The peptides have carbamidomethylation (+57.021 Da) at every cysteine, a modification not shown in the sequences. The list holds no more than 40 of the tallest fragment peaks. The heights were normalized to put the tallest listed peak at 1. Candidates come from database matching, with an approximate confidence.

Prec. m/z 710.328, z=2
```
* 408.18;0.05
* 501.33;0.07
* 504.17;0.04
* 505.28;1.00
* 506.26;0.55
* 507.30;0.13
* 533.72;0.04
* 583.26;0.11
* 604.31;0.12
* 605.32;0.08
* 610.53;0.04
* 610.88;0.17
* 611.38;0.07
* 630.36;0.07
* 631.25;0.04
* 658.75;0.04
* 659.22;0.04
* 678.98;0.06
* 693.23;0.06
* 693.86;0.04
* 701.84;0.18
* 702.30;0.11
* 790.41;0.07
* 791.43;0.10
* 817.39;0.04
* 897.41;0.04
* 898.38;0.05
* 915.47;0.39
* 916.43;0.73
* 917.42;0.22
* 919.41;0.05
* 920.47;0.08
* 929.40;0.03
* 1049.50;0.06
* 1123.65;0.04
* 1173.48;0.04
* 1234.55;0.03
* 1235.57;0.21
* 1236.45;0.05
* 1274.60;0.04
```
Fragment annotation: y3 at 408.18 | y4 at 505.28 | y5 at 604.31 | y6 at 790.41 | y7 at 919.41 | y10 at 1234.55 | b5 at 501.33 | b6 at 630.36 | b8 at 915.47 | b8-H2O at 897.41 | b8-NH3 at 898.38 | p-NH3 2+ at 702.30 | b6 M+1 at 631.25
Peptide: GKGEEEWVPCTK
Est. probability: 0.99
Formula: C61H94N16O21S | Source protein: Small ribosomal subunit protein uS5 (AB1Y20_004069, A0AB34J8R8) | Location: 42-53 | Species: Prymnesium parvum

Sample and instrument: The sample under study is from Prymnesium parvum. The digesting enzyme was trypsin. Instrument: Orbitrap Fusion (fragmentation by CID). MS2 resolution: low (0.5 m/z tolerance).